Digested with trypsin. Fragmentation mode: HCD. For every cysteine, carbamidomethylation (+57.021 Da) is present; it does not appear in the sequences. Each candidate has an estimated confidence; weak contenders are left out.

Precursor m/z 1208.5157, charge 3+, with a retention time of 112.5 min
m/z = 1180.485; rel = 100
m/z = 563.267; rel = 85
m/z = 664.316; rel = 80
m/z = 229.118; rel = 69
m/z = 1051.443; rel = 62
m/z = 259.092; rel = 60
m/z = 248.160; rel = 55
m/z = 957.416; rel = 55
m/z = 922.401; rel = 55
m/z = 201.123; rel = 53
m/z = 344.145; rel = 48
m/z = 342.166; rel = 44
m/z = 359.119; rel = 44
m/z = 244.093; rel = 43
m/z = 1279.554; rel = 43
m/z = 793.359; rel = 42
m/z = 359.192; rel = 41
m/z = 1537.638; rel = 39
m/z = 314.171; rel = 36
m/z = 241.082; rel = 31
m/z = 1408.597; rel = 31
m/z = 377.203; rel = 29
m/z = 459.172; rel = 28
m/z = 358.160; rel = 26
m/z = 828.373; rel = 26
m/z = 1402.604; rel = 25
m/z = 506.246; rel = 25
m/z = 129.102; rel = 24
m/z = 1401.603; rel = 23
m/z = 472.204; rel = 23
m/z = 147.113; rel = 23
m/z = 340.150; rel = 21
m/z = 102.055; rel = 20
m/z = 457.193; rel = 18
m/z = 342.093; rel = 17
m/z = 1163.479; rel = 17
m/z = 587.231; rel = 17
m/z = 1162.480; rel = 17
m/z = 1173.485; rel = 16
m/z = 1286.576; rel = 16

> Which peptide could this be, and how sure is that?
[+43.0058]-ADIDNKEQSELDQDLDDVEEVEEEETGEETK
Assignment confidence: secure, 98%
Runners-up: -

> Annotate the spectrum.
102.055 is imm E | 129.102 is y1-H2O+ | 147.113 is y1+ | 201.123 is internal DI-CO | 229.118 is internal DI | 241.082 is internal EE-H2O | 244.093 is internal DQ | 248.160 is y2+ | 259.092 is internal EE | 340.150 is internal ELD-H2O | 344.145 is internal DID | 358.160 is internal ELD | 359.119 is internal DQD | 359.192 is y3-H2O+ | 377.203 is y3+ | 459.172 is internal DLDD | 472.204 is internal LDQD | 506.246 is y4+ | 563.267 is y5+ | 664.316 is y6+ | 793.359 is y7+ | 922.401 is y8+ | 1051.443 is y9+ | 1162.480 is y10-H2O+ | 1163.479 is y10-H2O+ M+1 | 1180.485 is y10+ | 1279.554 is y11+ | 1286.576 is b11+ | 1401.603 is b12+ | 1402.604 is b12+ M+1 | 1408.597 is y12+ | 1537.638 is y13+

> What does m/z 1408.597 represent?
What appears at m/z 1408.597 is y12+, namely the last 12 residues (EVEEEETGEETK), charge 1+.

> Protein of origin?
Nucleosome assembly protein 1-like 1 (NAP1L1, P55209), residues 2 to 32.

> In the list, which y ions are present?
y1, y2, y3, y4, y5, y6, y7, y8, y9, y10, y11, y12 and y13.